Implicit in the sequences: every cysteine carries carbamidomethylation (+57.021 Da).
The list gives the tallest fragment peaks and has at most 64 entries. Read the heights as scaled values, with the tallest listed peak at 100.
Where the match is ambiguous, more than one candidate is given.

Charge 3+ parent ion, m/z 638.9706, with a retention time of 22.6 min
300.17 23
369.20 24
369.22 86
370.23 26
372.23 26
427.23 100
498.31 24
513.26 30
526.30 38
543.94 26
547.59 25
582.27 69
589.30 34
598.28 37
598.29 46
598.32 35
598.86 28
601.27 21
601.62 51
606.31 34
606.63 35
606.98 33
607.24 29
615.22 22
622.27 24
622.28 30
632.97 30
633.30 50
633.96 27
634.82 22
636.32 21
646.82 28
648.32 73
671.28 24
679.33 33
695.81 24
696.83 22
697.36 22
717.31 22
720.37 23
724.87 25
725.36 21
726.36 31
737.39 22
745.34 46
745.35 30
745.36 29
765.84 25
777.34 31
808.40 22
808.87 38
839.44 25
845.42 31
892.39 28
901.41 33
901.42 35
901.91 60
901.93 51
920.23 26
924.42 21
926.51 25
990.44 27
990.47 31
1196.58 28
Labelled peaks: 369.22: y3 +PPR, 892.39: y8, 808.87: y14(2+), 582.27: y15(3+) +Q, 901.41: y16(2+) +G, 427.23: b4, 526.30: b5 +V, 598.29: b11(2+), 737.39: y7-98, 369.20: y7-98(2+), 498.31: a5, 606.31: precursor-98(3+), 632.97: precursor-18(3+), 633.30: precursor-17(3+), 901.91: y16(2+) isotope
Sequence: IGQQVDREPGDVAT(ph)PPR - 90%
Calculated monoisotopic mass: 1913.8997 Da
Precursor mass error: -5.1 ppm
Intensity explained: 32%
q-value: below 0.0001
Taxon: Homo sapiens
Neutral mass: 1913.890 Da

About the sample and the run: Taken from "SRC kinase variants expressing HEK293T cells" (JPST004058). Material from Homo sapiens was analysed. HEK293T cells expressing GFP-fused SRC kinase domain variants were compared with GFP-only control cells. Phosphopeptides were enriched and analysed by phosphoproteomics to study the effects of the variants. Experimental condition: strain: HEK293T; material: cell lysate; extract: TiO2 phosphopeptide enrichment; genotype: GFP only (control). The peptides result from digestion with trypsin.